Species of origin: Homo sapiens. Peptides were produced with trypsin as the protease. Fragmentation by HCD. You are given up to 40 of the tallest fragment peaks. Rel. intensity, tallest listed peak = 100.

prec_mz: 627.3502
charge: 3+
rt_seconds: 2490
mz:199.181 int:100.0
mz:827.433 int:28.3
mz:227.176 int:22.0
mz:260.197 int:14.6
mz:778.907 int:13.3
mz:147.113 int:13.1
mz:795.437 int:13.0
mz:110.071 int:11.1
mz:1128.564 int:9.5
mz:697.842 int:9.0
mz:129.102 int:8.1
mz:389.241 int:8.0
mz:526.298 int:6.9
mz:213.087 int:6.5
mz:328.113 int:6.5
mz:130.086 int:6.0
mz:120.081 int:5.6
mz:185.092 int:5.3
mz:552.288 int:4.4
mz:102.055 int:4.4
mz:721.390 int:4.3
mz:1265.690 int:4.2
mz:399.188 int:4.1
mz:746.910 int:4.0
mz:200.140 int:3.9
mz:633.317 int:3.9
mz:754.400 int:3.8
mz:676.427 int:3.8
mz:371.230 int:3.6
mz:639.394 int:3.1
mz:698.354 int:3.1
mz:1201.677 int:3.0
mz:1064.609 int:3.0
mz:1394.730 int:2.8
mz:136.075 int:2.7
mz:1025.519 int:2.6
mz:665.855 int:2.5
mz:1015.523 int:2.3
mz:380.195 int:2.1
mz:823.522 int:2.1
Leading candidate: LIPDDVM[Oxidation]TRLALHELK (secure, 99%)
Formula: C83H142N22O25S
Calculated monoisotopic mass: 1879.0237 Da
Explained intensity: 78%
From protein: GTP:AMP phosphotransferase AK3, mitochondrial (AK3, Q9UIJ7)
Taxon: Homo sapiens
Neutral mass: 1879.029 Da
Residues the ladder does not order: D5-L12
Assigned peaks: a2 (199.181); y14^2 (827.433); b2 (227.176); y2 (260.197); y13^2 (778.907); y1 (147.113); y14-64^2 (795.437); imm H (110.071); y1-18 (129.102); y3 (389.241); y4 (526.298); internal PD (213.087); internal PDD (328.113); y1-17 (130.086); internal PD-28 (185.092); imm E (102.055); y12^2 (721.390); y13-64^2 (746.910); y3-18 (371.230); internal LHE (380.195)